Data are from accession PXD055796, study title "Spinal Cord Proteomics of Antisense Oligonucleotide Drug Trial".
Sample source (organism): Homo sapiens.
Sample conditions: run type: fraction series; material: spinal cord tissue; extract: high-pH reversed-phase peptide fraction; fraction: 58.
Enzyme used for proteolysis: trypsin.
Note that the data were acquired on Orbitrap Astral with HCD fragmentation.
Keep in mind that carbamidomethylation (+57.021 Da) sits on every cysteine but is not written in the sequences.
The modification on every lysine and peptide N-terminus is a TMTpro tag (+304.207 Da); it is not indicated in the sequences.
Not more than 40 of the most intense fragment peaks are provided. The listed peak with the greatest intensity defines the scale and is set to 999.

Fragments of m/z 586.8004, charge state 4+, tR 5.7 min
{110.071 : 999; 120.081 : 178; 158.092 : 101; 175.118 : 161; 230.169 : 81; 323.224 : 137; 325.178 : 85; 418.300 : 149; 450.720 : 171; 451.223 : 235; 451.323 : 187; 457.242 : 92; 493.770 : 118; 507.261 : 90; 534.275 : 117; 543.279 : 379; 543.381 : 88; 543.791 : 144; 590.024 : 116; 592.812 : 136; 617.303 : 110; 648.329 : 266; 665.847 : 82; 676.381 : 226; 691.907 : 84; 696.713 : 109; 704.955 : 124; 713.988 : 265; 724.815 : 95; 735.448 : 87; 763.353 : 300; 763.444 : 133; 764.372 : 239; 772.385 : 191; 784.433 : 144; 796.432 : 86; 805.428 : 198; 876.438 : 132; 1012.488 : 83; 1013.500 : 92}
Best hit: DTQDHLAVFHLDSEASVR (99%)
Modifications: only the fixed ones
Molecular formula: C95[13C]7H159N27[15N]2O34
Calculated monoisotopic mass: 2343.1780 Da
Precursor mass error: -2.3 ppm
Matched intensity: 50%
Bond coverage: 10 of 17
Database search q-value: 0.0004
Protein: Laminin subunit alpha-5 (LAMA5, O15230)
Position in protein: 1157-1174
Protein's organism: Homo sapiens
Neutral mass: 2343.172 Da
Interpreted peaks:
110.071  immonium H
543.279  b7++
763.353  y7+
648.329  y6+
764.372  b4+
451.223  b5++
120.081  immonium F
175.118  y1+
592.812  b8++
876.438  y8+
534.275  b7-H2O++
158.092  y1-NH3+
1013.500  y9+
665.847  y12++